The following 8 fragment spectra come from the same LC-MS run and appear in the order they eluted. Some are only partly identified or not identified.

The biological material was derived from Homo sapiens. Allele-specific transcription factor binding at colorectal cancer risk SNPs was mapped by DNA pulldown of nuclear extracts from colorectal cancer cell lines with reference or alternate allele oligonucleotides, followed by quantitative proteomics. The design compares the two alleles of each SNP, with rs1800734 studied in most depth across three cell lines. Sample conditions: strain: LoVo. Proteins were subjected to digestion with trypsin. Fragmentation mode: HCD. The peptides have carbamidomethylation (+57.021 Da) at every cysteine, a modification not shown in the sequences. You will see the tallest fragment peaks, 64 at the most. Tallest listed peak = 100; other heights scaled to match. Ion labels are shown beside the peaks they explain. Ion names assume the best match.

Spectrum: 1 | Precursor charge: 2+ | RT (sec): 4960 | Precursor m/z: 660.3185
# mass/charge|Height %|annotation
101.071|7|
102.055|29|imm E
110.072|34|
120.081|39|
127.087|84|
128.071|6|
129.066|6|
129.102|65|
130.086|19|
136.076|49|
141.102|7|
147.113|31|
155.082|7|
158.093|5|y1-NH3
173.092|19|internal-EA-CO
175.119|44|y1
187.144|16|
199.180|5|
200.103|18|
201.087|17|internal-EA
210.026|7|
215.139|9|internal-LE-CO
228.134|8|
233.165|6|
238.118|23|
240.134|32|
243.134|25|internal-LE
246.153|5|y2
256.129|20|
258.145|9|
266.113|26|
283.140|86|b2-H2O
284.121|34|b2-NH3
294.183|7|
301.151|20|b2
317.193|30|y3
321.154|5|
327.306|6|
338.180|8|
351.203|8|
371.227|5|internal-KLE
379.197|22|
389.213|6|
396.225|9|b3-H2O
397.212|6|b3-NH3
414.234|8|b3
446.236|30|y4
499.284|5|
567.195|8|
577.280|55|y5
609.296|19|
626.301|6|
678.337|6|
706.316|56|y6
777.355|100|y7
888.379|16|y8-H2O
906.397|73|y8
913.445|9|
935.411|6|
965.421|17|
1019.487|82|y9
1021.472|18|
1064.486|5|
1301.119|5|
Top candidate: (carb)-EKLEAEMEAAR (99%)
Elemental formula: C53H90N16O21S; Share of listed intensity explained: 52%; Cleavages seen: 9 of 10; Observed mass: 1318.622 Da

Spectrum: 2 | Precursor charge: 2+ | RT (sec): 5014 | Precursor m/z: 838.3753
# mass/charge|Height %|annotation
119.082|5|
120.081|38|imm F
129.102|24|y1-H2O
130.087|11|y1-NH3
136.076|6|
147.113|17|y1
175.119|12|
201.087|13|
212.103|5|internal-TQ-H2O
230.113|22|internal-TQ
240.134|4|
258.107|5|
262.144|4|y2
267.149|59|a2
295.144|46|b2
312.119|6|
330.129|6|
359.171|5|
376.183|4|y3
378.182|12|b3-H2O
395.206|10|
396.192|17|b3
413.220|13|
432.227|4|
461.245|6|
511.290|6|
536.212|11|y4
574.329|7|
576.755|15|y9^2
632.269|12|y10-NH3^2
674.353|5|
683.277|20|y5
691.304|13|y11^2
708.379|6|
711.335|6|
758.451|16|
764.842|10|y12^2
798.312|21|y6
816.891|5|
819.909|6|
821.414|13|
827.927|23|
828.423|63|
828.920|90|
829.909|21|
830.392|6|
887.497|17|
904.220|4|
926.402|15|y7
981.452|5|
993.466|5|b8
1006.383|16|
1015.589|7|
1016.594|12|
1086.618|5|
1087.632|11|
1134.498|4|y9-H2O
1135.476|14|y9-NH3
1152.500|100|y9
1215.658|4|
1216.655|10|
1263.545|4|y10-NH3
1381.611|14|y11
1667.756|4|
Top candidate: FFTQPEKDFCNDK (99%)
Elemental formula: C75H106N18O24S; Share of listed intensity explained: 53%; Cleavages seen: 11 of 12; Observed mass: 1674.736 Da

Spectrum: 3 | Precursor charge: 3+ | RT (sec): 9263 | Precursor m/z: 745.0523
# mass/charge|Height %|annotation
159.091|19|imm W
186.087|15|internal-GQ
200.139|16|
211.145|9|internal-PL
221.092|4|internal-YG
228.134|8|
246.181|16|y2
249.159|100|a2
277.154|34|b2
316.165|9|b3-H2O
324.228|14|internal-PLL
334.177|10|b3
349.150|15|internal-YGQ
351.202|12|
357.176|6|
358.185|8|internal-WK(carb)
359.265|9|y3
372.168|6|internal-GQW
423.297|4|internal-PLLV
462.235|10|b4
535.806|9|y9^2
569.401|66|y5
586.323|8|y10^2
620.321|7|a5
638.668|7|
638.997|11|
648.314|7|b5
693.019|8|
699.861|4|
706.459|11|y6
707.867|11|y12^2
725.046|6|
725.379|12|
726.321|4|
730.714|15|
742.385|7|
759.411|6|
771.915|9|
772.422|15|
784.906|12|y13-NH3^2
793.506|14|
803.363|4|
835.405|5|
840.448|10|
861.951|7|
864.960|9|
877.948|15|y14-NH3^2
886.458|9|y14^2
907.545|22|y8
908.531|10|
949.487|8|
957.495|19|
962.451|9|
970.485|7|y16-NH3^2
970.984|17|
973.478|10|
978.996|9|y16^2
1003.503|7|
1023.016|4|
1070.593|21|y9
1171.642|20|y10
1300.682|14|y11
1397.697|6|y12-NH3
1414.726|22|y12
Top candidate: LYGQWK(carb)NETYNSHPLLVK (85%); or (carb)-LYGQWKNETYNSHPLLVK (10%)
Positional isomers that this scan does not fully resolve.
Elemental formula: C103H153N27O29; Share of listed intensity explained: 67%; Cleavages seen: 13 of 17; Observed mass: 2232.135 Da

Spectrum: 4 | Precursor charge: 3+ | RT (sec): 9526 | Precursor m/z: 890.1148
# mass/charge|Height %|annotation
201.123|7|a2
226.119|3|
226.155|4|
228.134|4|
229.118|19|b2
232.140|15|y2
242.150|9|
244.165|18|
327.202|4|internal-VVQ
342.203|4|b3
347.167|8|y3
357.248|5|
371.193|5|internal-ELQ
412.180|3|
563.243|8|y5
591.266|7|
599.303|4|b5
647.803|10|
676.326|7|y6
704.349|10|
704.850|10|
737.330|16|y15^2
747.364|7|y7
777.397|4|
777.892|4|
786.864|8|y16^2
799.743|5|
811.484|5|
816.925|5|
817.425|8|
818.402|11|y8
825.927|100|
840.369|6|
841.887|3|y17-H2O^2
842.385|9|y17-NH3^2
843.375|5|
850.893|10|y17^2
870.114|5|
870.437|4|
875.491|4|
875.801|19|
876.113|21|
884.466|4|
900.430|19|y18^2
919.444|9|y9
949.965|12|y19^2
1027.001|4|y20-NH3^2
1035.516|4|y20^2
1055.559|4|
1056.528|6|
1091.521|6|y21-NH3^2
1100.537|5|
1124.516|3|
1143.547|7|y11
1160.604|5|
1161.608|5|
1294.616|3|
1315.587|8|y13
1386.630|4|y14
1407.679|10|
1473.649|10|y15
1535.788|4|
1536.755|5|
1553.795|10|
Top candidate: VELQEK(carb)VVQVSAGDSHTAALTDDGR (98%)
Elemental formula: C110H182N34O43; Share of listed intensity explained: 40%; Cleavages seen: 18 of 24; Observed mass: 2667.323 Da
Probably co-isolated: GAPPSSNIEDFHGLLPK (2+), giving b3 226.12, y2 244.17, y3 357.25, y7 811.48, y9 1055.56, y14 1553.80

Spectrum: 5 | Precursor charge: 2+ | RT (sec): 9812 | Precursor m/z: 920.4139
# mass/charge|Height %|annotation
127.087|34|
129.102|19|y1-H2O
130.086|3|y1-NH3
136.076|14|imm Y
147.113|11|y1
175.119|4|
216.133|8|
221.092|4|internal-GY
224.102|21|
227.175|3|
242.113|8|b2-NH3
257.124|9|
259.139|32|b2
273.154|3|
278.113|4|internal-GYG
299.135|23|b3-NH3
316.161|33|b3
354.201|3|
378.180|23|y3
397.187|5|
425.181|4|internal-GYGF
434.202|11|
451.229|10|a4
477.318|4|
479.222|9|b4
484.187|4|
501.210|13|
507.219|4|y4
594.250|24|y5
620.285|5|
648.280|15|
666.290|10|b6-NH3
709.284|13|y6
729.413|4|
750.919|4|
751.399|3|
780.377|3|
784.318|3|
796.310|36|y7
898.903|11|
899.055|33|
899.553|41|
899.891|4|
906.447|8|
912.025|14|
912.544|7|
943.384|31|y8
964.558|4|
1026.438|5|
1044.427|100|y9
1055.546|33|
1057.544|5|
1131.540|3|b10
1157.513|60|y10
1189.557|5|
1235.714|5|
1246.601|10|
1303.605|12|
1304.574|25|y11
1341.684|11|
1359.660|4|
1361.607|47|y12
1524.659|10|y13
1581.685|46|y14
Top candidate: (carb)-SKGYGFITFSDSECAK (95%)
Elemental formula: C80H118N20O28S; Share of listed intensity explained: 62%; Cleavages seen: 13 of 15; Observed mass: 1838.813 Da

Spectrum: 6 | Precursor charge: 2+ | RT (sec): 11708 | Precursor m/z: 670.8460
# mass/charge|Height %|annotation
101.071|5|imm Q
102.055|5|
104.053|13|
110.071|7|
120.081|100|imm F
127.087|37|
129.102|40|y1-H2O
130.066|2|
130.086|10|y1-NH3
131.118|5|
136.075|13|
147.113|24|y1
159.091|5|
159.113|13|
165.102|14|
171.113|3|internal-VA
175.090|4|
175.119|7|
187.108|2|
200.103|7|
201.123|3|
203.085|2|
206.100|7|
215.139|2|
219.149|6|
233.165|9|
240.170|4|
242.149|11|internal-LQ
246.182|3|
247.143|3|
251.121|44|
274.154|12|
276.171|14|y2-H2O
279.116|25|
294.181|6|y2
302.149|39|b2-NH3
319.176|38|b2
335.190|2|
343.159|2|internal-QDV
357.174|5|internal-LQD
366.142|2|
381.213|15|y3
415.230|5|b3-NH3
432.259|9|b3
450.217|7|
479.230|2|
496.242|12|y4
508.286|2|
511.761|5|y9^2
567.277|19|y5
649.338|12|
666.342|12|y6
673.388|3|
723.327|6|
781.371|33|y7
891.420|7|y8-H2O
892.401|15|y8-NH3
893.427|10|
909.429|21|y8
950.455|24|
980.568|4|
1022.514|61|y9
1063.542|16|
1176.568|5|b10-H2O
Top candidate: (carb)-FKLQDVADSFK (99%)
Elemental formula: C61H93N15O19; Share of listed intensity explained: 60%; Cleavages seen: 9 of 10; Observed mass: 1339.677 Da

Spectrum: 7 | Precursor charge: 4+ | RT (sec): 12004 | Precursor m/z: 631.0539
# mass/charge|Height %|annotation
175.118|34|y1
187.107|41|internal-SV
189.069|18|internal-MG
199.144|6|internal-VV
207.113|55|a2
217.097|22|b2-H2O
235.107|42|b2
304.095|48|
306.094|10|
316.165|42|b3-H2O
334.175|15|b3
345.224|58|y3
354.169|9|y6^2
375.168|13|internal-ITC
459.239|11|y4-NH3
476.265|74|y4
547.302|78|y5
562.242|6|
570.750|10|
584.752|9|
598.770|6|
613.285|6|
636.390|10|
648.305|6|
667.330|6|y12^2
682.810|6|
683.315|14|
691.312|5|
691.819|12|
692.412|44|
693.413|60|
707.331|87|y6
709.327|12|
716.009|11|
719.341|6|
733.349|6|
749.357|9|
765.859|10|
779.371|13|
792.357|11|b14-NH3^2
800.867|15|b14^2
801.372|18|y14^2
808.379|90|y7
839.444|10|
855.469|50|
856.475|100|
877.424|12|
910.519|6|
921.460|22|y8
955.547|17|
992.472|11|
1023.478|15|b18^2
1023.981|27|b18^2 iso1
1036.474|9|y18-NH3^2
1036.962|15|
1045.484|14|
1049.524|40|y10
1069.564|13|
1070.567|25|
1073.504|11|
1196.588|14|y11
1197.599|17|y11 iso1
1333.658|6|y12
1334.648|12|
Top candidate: FSVVSDK(carb)NHMHFGAITCAMGIR (70%); or (carb)-FSVVSDKNHMHFGAITCAMGIR (30%)
Positional isomers that this scan does not fully resolve.
Observed mass: 2520.186 Da

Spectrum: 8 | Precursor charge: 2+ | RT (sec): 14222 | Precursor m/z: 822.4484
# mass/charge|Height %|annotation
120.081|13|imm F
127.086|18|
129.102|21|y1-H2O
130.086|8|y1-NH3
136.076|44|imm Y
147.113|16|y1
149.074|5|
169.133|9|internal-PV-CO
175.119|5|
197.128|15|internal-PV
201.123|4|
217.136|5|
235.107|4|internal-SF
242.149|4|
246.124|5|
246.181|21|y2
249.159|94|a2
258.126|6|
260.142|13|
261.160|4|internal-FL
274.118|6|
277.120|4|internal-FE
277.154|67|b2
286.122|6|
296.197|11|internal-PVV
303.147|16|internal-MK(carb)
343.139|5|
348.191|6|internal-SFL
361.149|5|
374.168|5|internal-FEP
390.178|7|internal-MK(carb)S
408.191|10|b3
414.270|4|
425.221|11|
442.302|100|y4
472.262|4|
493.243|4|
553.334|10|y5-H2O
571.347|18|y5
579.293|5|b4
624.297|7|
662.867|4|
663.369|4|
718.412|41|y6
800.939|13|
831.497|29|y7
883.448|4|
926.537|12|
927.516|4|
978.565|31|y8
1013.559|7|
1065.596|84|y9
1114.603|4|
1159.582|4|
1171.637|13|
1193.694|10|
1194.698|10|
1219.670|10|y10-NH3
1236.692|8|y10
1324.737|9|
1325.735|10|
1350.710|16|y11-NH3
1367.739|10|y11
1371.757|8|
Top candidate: YIMK(carb)SFLFEPVVK (98%)
Elemental formula: C80H122N16O19S; Share of listed intensity explained: 76%; Cleavages seen: 10 of 12; Observed mass: 1642.882 Da